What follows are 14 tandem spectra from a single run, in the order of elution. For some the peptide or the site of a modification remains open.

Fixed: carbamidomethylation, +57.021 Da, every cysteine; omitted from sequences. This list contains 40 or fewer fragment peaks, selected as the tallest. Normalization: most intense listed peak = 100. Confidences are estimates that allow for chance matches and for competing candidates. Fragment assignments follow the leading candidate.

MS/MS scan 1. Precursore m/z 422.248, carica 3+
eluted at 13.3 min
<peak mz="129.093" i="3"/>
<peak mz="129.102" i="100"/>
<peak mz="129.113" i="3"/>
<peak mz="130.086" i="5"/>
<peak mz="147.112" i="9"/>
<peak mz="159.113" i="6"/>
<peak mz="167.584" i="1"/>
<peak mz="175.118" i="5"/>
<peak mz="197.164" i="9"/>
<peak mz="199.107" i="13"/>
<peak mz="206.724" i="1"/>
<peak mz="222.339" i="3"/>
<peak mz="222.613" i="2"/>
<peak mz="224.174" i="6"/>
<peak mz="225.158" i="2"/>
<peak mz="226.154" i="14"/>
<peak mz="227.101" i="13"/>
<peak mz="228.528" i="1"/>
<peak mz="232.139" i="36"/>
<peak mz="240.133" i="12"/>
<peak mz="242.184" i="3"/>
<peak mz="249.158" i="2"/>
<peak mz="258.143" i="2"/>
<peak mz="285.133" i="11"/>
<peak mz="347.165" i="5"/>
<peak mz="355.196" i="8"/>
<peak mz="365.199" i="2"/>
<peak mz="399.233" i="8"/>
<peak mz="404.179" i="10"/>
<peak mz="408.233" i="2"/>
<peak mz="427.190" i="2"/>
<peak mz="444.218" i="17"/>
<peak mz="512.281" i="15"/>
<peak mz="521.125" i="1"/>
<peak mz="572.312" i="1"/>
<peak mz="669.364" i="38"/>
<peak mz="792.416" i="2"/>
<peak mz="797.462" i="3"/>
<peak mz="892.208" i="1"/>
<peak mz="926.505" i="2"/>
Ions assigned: {"175.118": "y1 +R", "232.139": "y2 +G", "347.165": "y3 +N(deam)", "444.218": "y4 +P", "222.613": "y4++", "572.312": "y5 +K", "669.364": "y6 +P", "797.462": "y7 +K", "399.233": "y7++", "926.505": "y8 +E", "512.281": "y9++ +P", "242.184": "b2 +KL", "427.190": "y4-NH3", "224.174": "b2-H2O", "225.158": "b2-NH3", "355.196": "int. PEK", "129.113": "immonium R"}
Ranking:
1. KLPEKPKPN(deam)GR: 99%

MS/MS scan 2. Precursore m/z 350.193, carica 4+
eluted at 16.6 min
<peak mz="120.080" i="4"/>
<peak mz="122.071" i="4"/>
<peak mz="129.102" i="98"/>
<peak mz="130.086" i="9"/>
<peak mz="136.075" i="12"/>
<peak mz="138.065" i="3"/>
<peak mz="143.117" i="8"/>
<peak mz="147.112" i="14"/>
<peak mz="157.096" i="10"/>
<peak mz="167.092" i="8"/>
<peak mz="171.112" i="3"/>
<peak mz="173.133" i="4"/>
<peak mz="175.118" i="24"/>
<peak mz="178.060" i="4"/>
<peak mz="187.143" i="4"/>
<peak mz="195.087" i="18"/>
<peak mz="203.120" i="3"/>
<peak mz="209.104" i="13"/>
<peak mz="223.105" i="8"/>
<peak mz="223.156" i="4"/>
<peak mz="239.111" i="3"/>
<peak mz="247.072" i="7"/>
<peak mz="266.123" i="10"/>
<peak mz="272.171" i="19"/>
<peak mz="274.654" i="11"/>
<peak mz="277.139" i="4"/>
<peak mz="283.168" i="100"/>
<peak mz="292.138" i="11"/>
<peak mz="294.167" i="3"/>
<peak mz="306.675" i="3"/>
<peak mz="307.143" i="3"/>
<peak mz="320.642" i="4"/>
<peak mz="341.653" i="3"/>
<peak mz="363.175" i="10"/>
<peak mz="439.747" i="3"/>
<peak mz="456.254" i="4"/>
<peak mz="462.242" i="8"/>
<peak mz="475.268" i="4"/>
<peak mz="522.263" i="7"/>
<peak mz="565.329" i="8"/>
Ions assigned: {"175.118": "y1 +R", "272.171": "y2 +P", "565.329": "y4 +HR", "283.168": "y4++", "439.747": "y7++ +VVD", "475.268": "y8++ +A", "157.096": "b2 +GV", "274.654": "y4-NH3++", "129.102": "a2", "143.117": "int. AV-CO", "167.092": "int. GH-CO", "171.112": "int. AV", "195.087": "int. GH", "209.104": "int. HA", "266.123": "int. GHA", "292.138": "int. PGH", "294.167": "int. HR", "363.175": "int. PGHA", "462.242": "int. PGHAV"}
Ranking:
1. GVPGHAVVDHRPR selected as M+1: 99%

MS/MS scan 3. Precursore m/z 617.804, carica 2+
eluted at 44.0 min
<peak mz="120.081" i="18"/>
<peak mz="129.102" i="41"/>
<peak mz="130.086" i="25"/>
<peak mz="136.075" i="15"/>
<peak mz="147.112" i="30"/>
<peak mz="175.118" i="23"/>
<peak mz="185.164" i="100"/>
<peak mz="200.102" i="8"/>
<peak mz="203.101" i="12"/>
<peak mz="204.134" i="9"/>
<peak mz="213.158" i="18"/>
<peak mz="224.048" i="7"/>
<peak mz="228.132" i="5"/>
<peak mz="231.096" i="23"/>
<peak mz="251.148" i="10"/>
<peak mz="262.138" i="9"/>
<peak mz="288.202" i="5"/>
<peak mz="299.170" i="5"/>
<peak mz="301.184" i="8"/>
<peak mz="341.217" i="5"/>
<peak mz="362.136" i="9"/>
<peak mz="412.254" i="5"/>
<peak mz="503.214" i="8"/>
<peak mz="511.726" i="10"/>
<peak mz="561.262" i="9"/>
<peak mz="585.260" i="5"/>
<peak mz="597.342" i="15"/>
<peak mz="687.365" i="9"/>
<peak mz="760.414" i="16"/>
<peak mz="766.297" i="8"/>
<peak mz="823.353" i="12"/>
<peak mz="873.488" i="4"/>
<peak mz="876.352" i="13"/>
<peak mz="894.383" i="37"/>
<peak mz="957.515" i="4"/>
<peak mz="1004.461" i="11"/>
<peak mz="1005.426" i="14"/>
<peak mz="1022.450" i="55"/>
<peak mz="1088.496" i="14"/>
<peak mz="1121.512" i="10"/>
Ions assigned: {"147.112": "y1 +K", "823.353": "y6", "894.383": "y7 +A", "1022.450": "y8 +Q", "511.726": "y8++", "1121.512": "y9 +V", "561.262": "y9++", "213.158": "b2 +LV", "341.217": "b3 +Q", "412.254": "b4 +A", "1088.496": "b9", "129.102": "y1-H2O", "130.086": "y1-NH3", "1005.426": "y8-NH3", "503.214": "y8-NH3++", "185.164": "a2", "200.102": "int. QA", "228.132": "int. VQ", "299.170": "int. VQA", "120.081": "immonium F", "136.075": "immonium Y"}
Ranking:
1. LVQAFQYTDK + a sodium ion in place of a proton (+21.982 Da) (site open): 90%

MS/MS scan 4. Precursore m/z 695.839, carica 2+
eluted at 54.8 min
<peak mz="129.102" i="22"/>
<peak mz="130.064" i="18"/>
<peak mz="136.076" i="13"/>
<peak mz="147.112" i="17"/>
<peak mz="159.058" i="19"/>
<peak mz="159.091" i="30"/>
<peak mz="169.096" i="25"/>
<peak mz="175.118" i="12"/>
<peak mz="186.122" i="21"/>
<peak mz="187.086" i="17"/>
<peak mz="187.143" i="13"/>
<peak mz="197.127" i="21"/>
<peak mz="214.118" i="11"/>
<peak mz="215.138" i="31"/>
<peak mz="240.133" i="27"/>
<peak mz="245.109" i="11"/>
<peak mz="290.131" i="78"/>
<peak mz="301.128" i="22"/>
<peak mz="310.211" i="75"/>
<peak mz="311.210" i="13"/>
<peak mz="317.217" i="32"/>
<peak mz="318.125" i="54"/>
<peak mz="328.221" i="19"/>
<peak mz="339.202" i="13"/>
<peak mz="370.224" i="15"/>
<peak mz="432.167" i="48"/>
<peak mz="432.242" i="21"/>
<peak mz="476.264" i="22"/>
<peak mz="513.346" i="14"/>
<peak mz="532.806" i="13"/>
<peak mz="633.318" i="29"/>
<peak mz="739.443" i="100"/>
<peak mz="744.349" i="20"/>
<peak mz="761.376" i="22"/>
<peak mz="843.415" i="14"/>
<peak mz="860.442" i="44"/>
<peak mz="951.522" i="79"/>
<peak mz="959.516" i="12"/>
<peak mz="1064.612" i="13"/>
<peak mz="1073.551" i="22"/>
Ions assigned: {"147.112": "y1 +K", "317.217": "y3 +GI", "432.242": "y4 +N(deam)", "633.318": "y6 +SN", "761.376": "y7 +Q", "860.442": "y8 +V", "959.516": "y9 +V", "1073.551": "y10 +N", "318.125": "b2 +MW", "432.167": "b3 +N", "129.102": "y1-H2O", "744.349": "y7-NH3", "843.415": "y8-NH3", "290.131": "a2", "186.122": "int. NV-CO", "214.118": "int. NV", "301.128": "int. WN", "159.091": "immonium W"}
Ranking:
1. MWNVVQSNN(deam)GIK: 98%

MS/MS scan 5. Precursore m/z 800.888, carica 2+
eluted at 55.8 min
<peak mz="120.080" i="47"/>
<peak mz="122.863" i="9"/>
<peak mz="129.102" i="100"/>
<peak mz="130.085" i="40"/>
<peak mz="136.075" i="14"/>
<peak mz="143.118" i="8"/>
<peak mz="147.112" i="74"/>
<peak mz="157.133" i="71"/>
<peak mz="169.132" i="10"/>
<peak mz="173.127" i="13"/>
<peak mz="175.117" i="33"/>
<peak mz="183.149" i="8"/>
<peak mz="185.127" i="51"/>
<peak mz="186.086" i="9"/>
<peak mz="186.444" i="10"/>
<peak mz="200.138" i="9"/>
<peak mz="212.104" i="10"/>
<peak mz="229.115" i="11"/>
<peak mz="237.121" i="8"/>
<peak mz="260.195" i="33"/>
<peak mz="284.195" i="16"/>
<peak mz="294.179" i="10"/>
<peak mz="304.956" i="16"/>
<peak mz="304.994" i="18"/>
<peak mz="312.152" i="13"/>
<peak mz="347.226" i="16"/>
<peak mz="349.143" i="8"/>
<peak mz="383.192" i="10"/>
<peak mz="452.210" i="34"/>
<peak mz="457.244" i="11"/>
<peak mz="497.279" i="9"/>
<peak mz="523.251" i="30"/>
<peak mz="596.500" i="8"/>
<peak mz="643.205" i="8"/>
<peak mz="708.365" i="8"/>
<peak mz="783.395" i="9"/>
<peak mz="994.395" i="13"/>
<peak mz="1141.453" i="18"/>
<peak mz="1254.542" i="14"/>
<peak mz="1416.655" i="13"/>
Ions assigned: {"147.112": "y1 +K", "260.195": "y2 +I", "347.226": "y3 +S", "1416.655": "y12", "185.127": "b2 +AI", "994.395": "b9", "1141.453": "b10 +F", "1254.542": "b11 +I", "129.102": "y1-H2O", "130.085": "y1-NH3", "157.133": "a2", "186.086": "int. AN", "120.080": "immonium F"}
Ranking:
1. AIANECQANFISIK with a sodium ion in place of a proton (+21.982 Da); the site is not settled: 40%
2. something unlisted: 60%

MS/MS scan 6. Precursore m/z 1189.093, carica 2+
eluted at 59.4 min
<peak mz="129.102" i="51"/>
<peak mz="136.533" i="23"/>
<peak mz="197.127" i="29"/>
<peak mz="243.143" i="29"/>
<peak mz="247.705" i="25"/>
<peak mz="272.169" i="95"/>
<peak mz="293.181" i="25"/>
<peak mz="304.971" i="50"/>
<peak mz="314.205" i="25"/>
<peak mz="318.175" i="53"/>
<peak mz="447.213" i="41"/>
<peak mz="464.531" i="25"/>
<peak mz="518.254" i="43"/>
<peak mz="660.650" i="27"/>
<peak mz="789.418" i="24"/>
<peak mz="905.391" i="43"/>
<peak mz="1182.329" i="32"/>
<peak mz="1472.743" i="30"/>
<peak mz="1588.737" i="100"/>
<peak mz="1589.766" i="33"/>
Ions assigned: {"318.175": "y3 +GNK", "447.213": "y4 +E", "518.254": "y5 +A", "1588.737": "y15", "129.102": "y1-H2O", "243.143": "y2-H2O"}
Ranking:
1. KTFPTVNPSTGEVICQVAEGNK selected as M+1: 50%
2. KTFPTVN(deam)PSTGEVICQVAEGNK: 10%
3. something unlisted: 40%
The extra dalton could be deamidation or an isotope peak.

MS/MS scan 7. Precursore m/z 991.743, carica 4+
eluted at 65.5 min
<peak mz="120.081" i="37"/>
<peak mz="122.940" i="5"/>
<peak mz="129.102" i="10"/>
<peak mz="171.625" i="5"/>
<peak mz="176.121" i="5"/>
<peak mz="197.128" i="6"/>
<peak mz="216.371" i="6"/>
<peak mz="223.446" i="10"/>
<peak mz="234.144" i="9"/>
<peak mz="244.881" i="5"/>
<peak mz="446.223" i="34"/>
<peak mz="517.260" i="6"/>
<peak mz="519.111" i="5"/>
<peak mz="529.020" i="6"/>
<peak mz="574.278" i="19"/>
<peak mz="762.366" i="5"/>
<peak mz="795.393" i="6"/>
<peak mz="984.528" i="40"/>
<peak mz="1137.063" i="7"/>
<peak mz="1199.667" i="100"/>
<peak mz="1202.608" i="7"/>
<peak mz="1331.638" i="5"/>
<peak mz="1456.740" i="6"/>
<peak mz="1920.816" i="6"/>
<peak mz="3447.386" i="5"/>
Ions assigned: {"234.144": "y2 +SK", "446.223": "y4 +PD", "517.260": "y5 +A", "574.278": "y6 +G", "984.528": "y10", "1202.608": "y12 +SM", "1331.638": "y13 +E", "1137.063": "b22++", "129.102": "y1-H2O", "197.128": "int. PV", "120.081": "immonium F"}
Ranking:
1. KEPVLVQTTDSSPSRPASSASFVASTESMPVTLGAPDSK selected as M+2: 60%
2. something unlisted: 40%

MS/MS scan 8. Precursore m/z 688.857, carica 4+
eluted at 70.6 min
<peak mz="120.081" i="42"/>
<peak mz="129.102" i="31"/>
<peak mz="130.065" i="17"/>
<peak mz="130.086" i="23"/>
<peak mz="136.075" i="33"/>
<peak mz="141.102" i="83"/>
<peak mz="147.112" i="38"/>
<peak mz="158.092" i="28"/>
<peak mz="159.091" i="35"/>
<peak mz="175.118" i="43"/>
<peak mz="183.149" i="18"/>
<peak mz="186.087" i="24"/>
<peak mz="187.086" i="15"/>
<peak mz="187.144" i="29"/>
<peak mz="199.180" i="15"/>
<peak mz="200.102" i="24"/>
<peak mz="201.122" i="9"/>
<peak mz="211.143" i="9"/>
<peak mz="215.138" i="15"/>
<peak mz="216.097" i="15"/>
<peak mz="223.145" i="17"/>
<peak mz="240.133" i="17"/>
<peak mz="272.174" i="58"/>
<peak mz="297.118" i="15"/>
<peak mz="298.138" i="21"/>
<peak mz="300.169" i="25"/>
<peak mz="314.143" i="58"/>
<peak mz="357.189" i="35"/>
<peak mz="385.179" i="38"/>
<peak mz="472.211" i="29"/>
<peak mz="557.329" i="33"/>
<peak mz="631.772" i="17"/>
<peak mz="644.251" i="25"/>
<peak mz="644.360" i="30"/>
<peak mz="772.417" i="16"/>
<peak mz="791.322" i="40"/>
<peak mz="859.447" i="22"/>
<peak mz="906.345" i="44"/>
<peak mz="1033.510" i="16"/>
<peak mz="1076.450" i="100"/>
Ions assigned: {"147.112": "y1 +K", "557.329": "y5", "644.360": "y6 +S", "772.417": "y7 +Q", "859.447": "y8 +S", "1033.510": "y10 +SS", "186.087": "b2 +NA", "314.143": "b3 +Q", "385.179": "b4 +A", "129.102": "y1-H2O", "130.086": "y1-NH3", "297.118": "b3-NH3", "158.092": "a2", "357.189": "a4", "298.138": "int. PEA"}
Ranking:
1. NAQAPLSLTESHLATLASSSQSPEAIK selected as M+1: 90%

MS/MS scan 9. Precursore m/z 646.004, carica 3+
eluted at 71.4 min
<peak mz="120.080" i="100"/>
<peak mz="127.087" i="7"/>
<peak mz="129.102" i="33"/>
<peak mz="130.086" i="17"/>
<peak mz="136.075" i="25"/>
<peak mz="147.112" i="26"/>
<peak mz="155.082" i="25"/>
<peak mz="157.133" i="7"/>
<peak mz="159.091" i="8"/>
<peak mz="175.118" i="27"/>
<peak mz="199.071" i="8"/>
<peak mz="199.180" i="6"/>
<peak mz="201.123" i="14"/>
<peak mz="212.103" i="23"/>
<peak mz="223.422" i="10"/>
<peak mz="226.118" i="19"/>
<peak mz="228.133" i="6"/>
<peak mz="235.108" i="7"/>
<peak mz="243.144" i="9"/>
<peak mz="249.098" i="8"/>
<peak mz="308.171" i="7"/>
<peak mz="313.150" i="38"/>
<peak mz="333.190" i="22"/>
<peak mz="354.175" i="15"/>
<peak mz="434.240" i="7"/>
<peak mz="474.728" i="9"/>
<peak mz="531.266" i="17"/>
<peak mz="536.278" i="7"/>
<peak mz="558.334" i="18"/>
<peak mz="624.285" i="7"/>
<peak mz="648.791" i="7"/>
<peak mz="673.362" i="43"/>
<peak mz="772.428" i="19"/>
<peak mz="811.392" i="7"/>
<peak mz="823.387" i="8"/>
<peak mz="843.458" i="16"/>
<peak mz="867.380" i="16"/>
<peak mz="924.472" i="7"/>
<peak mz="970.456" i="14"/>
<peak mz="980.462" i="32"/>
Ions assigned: {"175.118": "y1 +R", "558.334": "y5", "673.362": "y6 +N(deam)", "772.428": "y7 +V", "843.458": "y8 +A", "624.285": "b6", "867.380": "b9 +GDA", "980.462": "b10 +I", "228.133": "int. GGL", "308.171": "int. GLH"}
Ranking:
1. CGGLHVGDAILAVN(deam)GVNLR: 90%

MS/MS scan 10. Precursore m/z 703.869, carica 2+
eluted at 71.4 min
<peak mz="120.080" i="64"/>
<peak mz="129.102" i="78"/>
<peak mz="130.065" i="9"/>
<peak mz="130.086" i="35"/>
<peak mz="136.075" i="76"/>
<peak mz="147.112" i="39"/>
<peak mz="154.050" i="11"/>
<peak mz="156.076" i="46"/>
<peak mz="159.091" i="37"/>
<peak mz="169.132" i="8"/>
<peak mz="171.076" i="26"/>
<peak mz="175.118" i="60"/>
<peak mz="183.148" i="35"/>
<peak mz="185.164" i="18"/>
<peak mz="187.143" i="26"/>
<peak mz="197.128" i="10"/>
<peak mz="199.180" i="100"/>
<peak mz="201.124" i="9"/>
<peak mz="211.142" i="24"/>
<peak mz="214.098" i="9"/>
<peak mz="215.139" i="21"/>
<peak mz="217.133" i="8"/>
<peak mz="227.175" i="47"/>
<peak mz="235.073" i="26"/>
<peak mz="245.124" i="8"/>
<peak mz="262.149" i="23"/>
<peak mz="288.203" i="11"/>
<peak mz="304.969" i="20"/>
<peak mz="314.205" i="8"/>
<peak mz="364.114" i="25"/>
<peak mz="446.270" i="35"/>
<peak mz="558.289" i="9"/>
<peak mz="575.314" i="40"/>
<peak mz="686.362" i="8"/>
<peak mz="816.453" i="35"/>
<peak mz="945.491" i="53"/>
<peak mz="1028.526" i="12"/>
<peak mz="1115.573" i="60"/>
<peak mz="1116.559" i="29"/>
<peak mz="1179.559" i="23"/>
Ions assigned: {"175.118": "y1 +R", "262.149": "y2 +S", "446.270": "y4 +AL", "575.314": "y5 +E", "816.453": "y7 +LQ", "945.491": "y8 +E", "1179.559": "y10 +SM(ox)", "227.175": "b2 +LL", "314.205": "b3 +S", "245.124": "y2-NH3", "558.289": "y5-NH3", "1028.526": "y9-CH4SO", "199.180": "a2", "364.114": "int. SM(ox)E"}
Ranking:
1. LLSM(ox)ELQEALSR selected as M+1: 99%

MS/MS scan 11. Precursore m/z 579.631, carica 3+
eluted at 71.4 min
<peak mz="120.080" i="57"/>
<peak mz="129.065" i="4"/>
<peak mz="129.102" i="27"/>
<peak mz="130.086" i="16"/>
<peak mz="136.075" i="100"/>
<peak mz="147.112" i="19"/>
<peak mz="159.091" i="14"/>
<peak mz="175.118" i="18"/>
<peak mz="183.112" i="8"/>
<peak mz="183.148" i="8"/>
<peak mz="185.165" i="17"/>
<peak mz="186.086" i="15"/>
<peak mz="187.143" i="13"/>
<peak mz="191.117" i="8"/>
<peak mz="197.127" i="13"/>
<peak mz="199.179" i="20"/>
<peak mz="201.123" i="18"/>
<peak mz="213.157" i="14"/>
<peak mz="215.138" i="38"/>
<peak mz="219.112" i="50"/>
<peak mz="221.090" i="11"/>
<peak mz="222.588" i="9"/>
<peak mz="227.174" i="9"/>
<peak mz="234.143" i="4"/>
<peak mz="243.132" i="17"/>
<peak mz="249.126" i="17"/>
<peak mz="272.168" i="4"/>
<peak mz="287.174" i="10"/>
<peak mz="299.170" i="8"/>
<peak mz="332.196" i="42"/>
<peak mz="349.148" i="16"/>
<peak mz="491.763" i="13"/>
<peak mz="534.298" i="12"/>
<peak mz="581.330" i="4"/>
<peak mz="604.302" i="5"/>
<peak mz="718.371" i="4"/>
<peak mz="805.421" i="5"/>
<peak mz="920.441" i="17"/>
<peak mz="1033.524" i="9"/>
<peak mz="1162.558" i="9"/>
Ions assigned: {"147.112": "y1 +K", "234.143": "y2 +S", "581.330": "y5 +SLF", "805.421": "y7 +SH", "920.441": "y8 +N(deam)", "1033.524": "y9 +I", "1162.558": "y10 +E", "221.090": "b2 +YG", "349.148": "b3 +Q", "129.102": "y1-H2O", "130.086": "y1-NH3", "299.170": "int. GQL", "120.080": "immonium F", "136.075": "immonium Y"}
Ranking:
1. YGQLIEIN(deam)SHSLFSK: 99%

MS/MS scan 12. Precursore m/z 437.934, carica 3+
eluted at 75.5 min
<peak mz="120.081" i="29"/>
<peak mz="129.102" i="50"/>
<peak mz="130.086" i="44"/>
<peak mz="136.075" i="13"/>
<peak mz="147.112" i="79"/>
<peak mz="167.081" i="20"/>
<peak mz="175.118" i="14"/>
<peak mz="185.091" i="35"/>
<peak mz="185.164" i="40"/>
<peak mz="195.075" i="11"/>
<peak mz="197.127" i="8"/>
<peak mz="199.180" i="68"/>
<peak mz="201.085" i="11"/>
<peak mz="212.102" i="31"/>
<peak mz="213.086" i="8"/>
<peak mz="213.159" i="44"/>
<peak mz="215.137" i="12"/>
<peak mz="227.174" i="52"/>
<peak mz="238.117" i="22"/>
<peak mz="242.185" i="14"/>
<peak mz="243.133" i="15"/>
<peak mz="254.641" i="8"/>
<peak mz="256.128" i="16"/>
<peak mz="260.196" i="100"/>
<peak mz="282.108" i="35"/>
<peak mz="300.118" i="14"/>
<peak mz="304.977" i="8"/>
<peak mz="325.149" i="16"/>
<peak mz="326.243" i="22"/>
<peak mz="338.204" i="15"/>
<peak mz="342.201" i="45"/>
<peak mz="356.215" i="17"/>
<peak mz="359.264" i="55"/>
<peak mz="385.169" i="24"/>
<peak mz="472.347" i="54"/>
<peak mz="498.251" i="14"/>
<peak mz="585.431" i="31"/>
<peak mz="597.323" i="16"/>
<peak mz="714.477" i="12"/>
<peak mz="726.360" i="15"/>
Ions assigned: {"147.112": "y1 +K", "260.196": "y2 +L", "359.264": "y3 +V", "472.347": "y4 +I", "585.431": "y5 +I", "714.477": "y6 +E", "227.174": "b2 +LL", "342.201": "b3 +D", "597.323": "b6 +PSA", "726.360": "b7 +E", "129.102": "y1-H2O", "130.086": "y1-NH3", "242.185": "y2-H2O", "199.180": "a2", "167.081": "int. PS-H2O", "185.091": "int. PS", "185.164": "int. IV-CO", "201.085": "int. AE", "213.086": "int. DP", "213.159": "int. IV", "215.137": "int. EI-CO", "238.117": "int. PSA-H2O", "243.133": "int. EI", "256.128": "int. PSA", "282.108": "int. DPS-H2O", "300.118": "int. DPS", "326.243": "int. IIV", "338.204": "int. EII-H2O", "356.215": "int. EII", "385.169": "int. PSAE", "498.251": "int. PSAEI"}
Ranking:
1. LLDPSAEIIVLK selected as M+1: 99%

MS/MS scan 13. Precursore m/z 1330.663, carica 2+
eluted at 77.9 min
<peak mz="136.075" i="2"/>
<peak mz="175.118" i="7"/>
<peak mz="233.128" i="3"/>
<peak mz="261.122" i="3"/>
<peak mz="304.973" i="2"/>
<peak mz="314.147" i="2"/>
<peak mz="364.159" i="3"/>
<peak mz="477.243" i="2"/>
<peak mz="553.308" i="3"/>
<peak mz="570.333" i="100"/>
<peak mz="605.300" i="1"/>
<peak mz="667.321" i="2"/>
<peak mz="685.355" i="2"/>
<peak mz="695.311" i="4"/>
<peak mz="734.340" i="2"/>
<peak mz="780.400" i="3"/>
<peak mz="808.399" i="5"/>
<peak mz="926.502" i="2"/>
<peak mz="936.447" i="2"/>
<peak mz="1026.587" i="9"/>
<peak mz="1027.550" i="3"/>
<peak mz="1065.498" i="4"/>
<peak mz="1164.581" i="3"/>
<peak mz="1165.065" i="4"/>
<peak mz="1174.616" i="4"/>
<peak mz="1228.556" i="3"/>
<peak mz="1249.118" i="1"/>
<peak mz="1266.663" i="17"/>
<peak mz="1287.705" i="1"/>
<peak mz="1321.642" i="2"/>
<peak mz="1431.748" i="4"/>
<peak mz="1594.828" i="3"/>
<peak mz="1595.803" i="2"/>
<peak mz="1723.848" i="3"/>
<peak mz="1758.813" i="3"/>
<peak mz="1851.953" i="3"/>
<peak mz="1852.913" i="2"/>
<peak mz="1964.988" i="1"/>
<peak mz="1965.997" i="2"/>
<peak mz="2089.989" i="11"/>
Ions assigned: {"175.118": "y1 +R", "570.333": "y5", "685.355": "y6 +D", "926.502": "y9 +GAL", "1027.550": "y10 +T", "1174.616": "y11 +F", "1287.705": "y12 +I", "1431.748": "y14 +GS", "1594.828": "y15 +Y", "1723.848": "y16 +E", "1964.988": "y18 +LQ", "1164.581": "y21++ +PEH", "261.122": "b2 +YP", "695.311": "b6", "808.399": "b7 +L", "936.447": "b8 +Q", "1065.498": "b9 +E", "1228.556": "b10 +Y", "2089.989": "b19", "553.308": "y5-NH3", "314.147": "b3-H2O", "734.340": "b13-H2O++", "233.128": "a2", "667.321": "a6", "780.400": "a7", "1321.642": "precursor-NH3++", "364.159": "int. PEH", "477.243": "int. PEHL", "605.300": "int. PEHLQ", "136.075": "immonium Y", "1965.997": "y18 iso1"}
Ranking:
1. YPAPEHLQEYGSIFTGALDPGLQR selected as M+1: 90%

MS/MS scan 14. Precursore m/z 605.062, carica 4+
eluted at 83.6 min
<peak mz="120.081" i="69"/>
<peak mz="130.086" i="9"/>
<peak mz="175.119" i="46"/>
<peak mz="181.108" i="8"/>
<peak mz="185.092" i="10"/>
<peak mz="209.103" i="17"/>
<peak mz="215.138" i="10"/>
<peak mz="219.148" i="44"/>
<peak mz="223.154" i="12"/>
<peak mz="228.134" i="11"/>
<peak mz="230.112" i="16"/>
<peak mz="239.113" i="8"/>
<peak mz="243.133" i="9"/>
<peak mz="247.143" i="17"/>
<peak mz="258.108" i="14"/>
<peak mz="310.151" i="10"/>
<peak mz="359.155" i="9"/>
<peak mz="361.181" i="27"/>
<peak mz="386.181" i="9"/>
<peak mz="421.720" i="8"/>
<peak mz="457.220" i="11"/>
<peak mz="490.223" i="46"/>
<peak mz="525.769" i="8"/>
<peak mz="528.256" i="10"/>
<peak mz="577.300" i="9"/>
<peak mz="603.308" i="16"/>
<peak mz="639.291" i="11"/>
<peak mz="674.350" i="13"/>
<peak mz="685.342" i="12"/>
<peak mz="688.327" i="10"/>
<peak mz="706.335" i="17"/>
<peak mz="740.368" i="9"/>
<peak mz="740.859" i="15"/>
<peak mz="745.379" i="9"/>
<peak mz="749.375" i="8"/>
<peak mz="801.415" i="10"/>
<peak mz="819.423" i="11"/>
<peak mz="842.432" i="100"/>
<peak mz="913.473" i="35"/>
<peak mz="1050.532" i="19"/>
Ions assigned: {"175.119": "y1 +R", "361.181": "y3 +AD", "490.223": "y4 +E", "603.308": "y5 +L", "674.350": "y6 +A", "745.379": "y7 +A", "842.432": "y8 +P", "421.720": "y8++", "913.473": "y9 +A", "1050.532": "y10 +H", "525.769": "y10++", "685.342": "y13++ +AFT", "749.375": "y14++ +Q", "247.143": "b2 +VF", "577.300": "b5 +TTQ", "706.335": "b6 +E", "819.423": "b7 +L", "740.368": "y14-H2O++", "740.859": "y14-NH3++", "688.327": "b6-H2O", "801.415": "b7-H2O", "219.148": "a2", "181.108": "int. HA-CO", "209.103": "int. HA", "215.138": "int. EL-CO", "228.134": "int. VQ", "230.112": "int. TQ", "239.113": "int. TH", "243.133": "int. EL", "258.108": "int. QE", "310.151": "int. THA", "359.155": "int. TQE", "386.181": "int. FTH", "457.220": "int. AFTH", "120.081": "immonium F"}
Ranking:
1. VFTTQELVQAFTHAPAALEADR selected as M+2: 99%

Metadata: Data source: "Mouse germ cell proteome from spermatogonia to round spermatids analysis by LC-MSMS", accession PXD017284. The sample was obtained from Mus musculus. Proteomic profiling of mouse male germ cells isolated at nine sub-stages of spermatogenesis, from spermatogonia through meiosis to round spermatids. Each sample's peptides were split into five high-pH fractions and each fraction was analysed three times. Conditions of this sample: material: male germ cells; fraction: fraction 3. Cleaved with trypsin. Mass spectrometer Q Exactive HF, fragmentation HCD.